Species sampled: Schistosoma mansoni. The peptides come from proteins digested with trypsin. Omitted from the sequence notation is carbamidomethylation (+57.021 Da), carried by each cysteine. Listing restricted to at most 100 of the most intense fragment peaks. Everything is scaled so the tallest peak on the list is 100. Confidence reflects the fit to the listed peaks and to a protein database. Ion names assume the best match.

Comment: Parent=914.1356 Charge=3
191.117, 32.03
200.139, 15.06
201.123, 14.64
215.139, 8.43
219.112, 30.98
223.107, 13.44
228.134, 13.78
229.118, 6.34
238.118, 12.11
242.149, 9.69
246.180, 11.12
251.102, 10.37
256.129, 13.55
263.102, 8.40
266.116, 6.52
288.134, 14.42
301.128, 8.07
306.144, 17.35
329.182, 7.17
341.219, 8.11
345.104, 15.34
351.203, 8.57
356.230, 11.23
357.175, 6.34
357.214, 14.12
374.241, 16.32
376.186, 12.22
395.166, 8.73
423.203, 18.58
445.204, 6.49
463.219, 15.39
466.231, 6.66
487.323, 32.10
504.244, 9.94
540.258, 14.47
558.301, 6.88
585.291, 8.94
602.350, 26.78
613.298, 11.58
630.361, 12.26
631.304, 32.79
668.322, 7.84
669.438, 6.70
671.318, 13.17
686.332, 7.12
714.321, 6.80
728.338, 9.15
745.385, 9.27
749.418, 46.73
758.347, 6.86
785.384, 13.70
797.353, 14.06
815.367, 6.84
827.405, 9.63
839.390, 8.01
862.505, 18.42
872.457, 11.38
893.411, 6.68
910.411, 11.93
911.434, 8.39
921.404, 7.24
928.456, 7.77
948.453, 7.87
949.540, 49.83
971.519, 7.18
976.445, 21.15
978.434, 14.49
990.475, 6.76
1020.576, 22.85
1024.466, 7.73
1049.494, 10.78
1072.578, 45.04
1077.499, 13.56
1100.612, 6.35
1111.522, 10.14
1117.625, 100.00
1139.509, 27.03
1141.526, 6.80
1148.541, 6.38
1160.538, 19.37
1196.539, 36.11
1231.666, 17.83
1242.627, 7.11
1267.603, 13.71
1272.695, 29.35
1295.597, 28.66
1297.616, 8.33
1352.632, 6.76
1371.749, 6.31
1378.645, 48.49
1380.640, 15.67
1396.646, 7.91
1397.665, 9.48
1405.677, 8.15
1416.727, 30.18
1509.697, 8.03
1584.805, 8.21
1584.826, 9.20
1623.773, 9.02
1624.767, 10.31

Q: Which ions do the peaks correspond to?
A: 246.180 -> y(2) +VK, 374.241 -> y(3) +Q, 487.323 -> y(4) +I, 602.350 -> y(5) +D, 749.418 -> y(6) +F, 862.505 -> y(7) +L, 949.540 -> y(8) +S, 1020.576 -> y(9) +A, 1117.625 -> y(10) +P, 1231.666 -> y(11) +N, 219.112 -> b(2) +FA, 306.144 -> b(3) +S, 839.390 -> b(7), 976.445 -> b(8) +H, 1139.509 -> b(9) +Y, 1196.539 -> b(10) +G, 1295.597 -> b(11) +V, 1396.646 -> b(12) +T, 1623.773 -> b(14) +IN, 356.230 -> y(3)-H2O, 357.214 -> y(3)-NH3, 1100.612 -> y(10)-NH3, 288.134 -> b(3)-H2O, 1378.645 -> b(12)-H2O, 191.117 -> a(2), 948.453 -> a(8), 1111.522 -> a(9), 1267.603 -> a(11), 200.139 -> internal-IN-CO, 201.123 -> internal-VT, 215.139 -> internal-TI, 223.107 -> internal-SY-CO, 228.134 -> internal-IN, 229.118 -> internal-DI, 238.118 -> internal-PAS-H2O, 242.149 -> internal-IQ, 251.102 -> internal-SY, 256.129 -> internal-PAS, 263.102 -> internal-FD, 301.128 -> internal-HY, 329.182 -> internal-TIN, 341.219 -> internal-IQV, 357.175 -> internal-DIQ, 376.186 -> internal-LFD, 395.166 -> internal-EQH, 463.219 -> internal-SLFD, 504.244 -> internal-FDIQ, 631.304 -> internal-PASLFD, 1624.767 -> b(14) isotope

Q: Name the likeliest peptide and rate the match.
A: FASYLEQHYGVTINPASLFDIQVK
Confidence in the match: almost certain

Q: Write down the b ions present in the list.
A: b2, b3, b7, b8, b9, b10, b11, b12 and b14.